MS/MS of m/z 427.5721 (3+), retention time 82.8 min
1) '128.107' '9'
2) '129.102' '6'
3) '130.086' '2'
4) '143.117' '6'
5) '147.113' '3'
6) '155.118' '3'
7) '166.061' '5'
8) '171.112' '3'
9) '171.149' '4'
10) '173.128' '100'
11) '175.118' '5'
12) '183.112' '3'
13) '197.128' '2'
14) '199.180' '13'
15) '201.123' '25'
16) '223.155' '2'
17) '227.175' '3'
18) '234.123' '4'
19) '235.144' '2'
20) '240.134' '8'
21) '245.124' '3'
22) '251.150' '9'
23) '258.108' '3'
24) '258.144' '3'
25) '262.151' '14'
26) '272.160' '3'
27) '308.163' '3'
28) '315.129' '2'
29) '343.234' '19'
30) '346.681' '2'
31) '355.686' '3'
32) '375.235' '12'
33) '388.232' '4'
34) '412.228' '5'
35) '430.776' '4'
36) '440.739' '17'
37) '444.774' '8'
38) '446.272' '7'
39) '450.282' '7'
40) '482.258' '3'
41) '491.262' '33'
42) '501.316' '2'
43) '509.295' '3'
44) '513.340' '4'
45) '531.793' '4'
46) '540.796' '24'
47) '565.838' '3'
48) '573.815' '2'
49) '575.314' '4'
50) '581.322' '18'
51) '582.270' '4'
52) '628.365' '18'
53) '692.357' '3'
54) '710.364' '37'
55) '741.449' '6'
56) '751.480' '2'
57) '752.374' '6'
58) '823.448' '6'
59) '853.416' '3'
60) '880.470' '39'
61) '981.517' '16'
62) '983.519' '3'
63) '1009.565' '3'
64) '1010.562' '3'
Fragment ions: y1 +K 147.113, y3 +FR 450.282, y4 +M 581.322, y5 +E 710.364, y5²⁺ 355.686, y6 +I 823.448, y6²⁺ 412.228, y7 +G 880.470, y7²⁺ 440.739, y8 +T 981.517, y8²⁺ 491.262, y9²⁺ +V 540.796, b2 +TV 201.123, y1-H2O 129.102, y1-NH3 130.086, y5-H2O 692.357, y5-H2O²⁺ 346.681, y8-H2O²⁺ 482.258, y9-H2O²⁺ 531.793, b2-H2O 183.112, a2 173.128, GI-CO internal 143.117, GI internal 171.112, VTG-H2O internal 240.134, VTG internal 258.144, TGI internal 272.160
Sequence: TVVTGIEMFRK
Posterior probability: 0.99
Modified residues: none
Theoretical neutral mass: 1279.6958 Da
Precursor error: -1.1 ppm
Share of listed intensity explained: 65%
Cleavages seen: 8 of 10
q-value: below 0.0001
Protein match: Elongation factor Tu (tuf, C0D872)
Position in protein: 257-267
Protein's organism: [Clostridium] asparagiforme
Observed mass: 1279.694 Da
Probable second peptide in the scan: LLDGIPVK/2 at m/z 427.77, with b2 227.175, y3 343.234, y5 513.340, y6 628.365, y7 741.449

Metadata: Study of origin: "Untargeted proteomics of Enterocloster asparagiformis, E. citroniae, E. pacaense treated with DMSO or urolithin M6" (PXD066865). Recorded for this sample: material: cell lysate; treatment: vehicle (DMSO); time: 4 h. For digestion, trypsin was used. Which instrument? Orbitrap Fusion.